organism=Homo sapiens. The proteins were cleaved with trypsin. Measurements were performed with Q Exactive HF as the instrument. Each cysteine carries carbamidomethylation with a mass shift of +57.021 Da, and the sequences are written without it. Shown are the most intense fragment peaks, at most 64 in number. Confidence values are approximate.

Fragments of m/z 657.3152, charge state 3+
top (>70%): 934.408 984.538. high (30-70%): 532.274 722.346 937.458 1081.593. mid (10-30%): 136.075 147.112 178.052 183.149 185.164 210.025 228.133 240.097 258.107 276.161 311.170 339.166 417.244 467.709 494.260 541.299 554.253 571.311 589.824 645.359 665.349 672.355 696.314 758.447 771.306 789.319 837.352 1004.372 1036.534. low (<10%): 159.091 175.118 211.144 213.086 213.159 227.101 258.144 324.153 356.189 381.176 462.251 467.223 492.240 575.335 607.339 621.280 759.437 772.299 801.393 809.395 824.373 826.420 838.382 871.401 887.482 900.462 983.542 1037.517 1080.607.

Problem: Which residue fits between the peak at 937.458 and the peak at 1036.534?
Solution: The gap equals 99.076 and corresponds to valine (V), which has a residue mass of 99.068.

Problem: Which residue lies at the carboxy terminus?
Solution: Residue: arginine (R).

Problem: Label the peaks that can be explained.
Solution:
y1 +R 175.118
y2 +T 276.161
y4 +SE 492.240
y5 +E 621.280
y7 +DT 837.352
y8 +P 934.408
y8++ 467.709
b2 +IP 211.144
b5 +PAD 494.260
b6 +L 607.339
b8 +SD 809.395
b9 +Q 937.458
b10 +V 1036.534
y16-H2O++ 871.401
a2 183.149
int. PPAD 381.176

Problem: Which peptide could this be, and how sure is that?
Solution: IPPADLSDQVPDTESETR, probability 99%